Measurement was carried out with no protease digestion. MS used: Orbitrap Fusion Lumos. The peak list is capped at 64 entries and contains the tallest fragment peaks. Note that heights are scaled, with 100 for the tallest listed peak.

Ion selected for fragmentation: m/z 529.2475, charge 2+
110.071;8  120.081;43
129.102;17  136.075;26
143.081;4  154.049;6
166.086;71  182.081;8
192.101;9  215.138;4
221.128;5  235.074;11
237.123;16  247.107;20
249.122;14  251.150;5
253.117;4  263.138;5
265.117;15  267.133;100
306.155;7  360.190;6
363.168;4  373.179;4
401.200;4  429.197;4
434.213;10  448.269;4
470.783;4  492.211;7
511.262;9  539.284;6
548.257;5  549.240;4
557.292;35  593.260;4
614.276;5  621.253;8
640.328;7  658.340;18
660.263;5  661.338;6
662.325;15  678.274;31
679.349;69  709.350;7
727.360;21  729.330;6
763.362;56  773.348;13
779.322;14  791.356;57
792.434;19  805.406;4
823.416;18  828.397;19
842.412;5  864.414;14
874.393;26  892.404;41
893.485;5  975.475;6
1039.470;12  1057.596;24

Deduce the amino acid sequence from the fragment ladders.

Precursor m/z = 529.2475, charge = 2+, neutral mass = 1056.480 Da.

The y ions, taken from the C-terminus, build up from water plus a proton (19.018):
y1 166.086: +147.068 = F
y2 267.133: +101.047 = T
y ion 823.416: +556.283 = unidentified residues
Delta mass, final y ion to intact peptide (MH+): 234.07 = possibly M(+15.99) + S

b ladder from the N-terminus, baseline proton = 1.007:
b2 235.074: +234.067 = possibly M(+15.99) + S
b3 363.168: +128.094 = K
b4 492.211: +129.043 = E
b5 621.253: +129.042 = E
b6 678.274: +57.021 = G
b7 791.356: +113.082 = L/I
b8 892.404: +101.048 = T
Between the last b ion and the whole peptide (MH+ - H2O): 147.07 = F

Combined: (234.067 Da)KEEGLTF. These steps give only the mass of each gap. I and L are not distinguished.

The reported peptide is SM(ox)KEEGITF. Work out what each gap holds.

234.067 = SM(ox) (calculated 234.067)
The peptide's calculated mass is 1056.480 Da.

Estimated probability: 0.99
Peak identities:
166.09 → y1
267.13 → y2
823.42 → y7
235.07 → b2
363.17 → b3
492.21 → b4
621.25 → b5
678.27 → b6
791.36 → b7
892.40 → b8
249.12 → y2-H2O
805.41 → y7-H2O
614.28 → b6-CH4SO
660.26 → b6-H2O
727.36 → b7-CH4SO
773.35 → b7-H2O
874.39 → b8-H2O
593.26 → a5
763.36 → a7
864.41 → a8
215.14 → internal IT
401.20 → internal EGIT
429.20 → internal EEGI
120.08 → Imm-F